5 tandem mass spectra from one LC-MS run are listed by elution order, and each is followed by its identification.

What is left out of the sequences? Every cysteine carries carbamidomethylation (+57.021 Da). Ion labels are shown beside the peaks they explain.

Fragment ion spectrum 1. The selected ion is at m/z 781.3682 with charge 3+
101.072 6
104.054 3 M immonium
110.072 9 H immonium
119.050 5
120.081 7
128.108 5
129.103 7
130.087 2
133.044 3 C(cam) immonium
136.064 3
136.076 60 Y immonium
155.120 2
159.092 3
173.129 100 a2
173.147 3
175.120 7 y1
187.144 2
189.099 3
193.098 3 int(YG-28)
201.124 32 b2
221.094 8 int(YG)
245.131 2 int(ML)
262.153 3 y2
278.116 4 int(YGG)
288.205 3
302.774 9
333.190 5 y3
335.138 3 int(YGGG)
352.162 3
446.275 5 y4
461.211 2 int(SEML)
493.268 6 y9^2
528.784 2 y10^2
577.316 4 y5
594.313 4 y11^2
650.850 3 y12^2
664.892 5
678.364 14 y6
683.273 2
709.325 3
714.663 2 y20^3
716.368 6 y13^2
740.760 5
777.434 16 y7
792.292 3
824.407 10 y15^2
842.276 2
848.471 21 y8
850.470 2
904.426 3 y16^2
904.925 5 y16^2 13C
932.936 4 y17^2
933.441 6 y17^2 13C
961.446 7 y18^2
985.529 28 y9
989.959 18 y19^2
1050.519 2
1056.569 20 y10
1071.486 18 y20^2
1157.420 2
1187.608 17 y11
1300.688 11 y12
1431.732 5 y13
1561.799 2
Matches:
1) TVYGGGCSEMLMAHAVTMLASR (confident)
Formula: C97H160N28O31S4
Monoisotopic mass: 2341.0687 Da

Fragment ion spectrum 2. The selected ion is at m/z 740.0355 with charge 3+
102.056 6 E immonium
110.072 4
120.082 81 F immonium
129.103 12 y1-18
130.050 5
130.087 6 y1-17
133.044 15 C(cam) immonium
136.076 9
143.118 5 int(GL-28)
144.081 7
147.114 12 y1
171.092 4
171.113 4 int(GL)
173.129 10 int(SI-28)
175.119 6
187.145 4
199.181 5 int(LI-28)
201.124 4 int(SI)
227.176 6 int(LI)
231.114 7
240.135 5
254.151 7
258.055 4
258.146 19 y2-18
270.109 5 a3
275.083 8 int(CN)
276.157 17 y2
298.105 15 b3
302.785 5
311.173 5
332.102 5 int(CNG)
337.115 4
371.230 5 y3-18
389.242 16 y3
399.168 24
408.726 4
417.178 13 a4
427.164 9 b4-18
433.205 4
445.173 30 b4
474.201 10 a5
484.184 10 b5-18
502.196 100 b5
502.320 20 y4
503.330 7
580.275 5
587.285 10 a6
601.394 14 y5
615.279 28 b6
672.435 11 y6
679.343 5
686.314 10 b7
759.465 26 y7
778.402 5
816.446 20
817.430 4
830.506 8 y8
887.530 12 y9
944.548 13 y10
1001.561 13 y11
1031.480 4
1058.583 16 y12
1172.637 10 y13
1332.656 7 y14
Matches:
1) (pyro)-QGEFGLASICNGGGGASAVLIEK (confident)
Formula: C95H152N26O33S
Monoisotopic mass: 2217.0736 Da

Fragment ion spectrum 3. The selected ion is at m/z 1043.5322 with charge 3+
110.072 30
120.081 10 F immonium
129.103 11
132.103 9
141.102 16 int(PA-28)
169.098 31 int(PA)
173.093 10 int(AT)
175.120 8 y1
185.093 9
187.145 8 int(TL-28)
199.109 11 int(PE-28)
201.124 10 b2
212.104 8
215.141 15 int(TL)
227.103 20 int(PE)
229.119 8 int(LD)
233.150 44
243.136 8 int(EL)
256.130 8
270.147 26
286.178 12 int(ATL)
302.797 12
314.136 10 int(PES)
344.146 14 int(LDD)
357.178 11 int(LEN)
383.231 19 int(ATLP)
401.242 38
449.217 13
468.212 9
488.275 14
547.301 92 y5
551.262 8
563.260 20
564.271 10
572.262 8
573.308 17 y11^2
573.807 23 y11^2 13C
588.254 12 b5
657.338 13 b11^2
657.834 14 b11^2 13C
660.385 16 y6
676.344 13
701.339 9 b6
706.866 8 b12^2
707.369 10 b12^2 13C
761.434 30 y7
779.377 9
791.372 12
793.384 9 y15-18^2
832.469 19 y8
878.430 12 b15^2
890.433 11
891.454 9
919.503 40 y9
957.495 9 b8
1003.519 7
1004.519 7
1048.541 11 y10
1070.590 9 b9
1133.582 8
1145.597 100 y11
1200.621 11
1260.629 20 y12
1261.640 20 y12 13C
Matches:
1) LSEEELKQLENVLDDLDPESATLPAGFR (confident)
Formula: C136H218N34O50
Monoisotopic mass: 3127.5561 Da

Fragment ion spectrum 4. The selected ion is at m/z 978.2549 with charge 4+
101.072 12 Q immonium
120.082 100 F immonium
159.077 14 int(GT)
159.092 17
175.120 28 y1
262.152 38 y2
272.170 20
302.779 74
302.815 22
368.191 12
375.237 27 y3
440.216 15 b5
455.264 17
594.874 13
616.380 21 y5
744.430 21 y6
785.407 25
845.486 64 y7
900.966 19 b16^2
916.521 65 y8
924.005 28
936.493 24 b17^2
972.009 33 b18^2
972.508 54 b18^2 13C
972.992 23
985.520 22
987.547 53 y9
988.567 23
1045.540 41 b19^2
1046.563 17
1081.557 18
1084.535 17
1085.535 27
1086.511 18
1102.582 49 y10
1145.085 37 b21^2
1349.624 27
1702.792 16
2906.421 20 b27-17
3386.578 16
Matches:
1) (pyro)-QVAGTMKLELAQYREVAAFAQFGSDLDAATQQLLSR (probable)
Formula: C172H273N47O55S
Monoisotopic mass: 3908.9731 Da

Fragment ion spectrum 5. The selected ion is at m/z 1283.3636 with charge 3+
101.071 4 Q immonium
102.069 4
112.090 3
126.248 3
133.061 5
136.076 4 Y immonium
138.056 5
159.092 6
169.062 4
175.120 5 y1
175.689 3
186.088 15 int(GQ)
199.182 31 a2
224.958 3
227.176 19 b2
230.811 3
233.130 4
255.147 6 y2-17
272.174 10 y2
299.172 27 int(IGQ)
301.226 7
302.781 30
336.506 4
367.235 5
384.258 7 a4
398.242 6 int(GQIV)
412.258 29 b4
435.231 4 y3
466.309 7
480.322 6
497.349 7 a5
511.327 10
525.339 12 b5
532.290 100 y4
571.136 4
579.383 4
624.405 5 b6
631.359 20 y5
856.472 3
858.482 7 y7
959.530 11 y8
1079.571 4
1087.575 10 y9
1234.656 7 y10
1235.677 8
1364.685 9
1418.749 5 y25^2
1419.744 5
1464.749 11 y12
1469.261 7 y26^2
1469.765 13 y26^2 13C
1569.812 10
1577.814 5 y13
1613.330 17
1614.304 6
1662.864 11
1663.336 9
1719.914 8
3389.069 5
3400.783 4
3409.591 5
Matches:
1) LIGQIVSSITASLRFDGALNVDLTEFQTNLVPYPR (confident)
Formula: C174H279N45O53
Monoisotopic mass: 3847.0520 Da

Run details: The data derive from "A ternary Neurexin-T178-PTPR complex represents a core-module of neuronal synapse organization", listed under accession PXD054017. Organisms in this study: Mus musculus and Rattus norvegicus. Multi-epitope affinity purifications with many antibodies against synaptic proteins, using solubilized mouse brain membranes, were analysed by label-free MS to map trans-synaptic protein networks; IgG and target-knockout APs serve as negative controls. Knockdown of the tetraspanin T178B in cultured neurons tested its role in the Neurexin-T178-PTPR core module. enzyme=trypsin. Method used for fragmentation: HCD.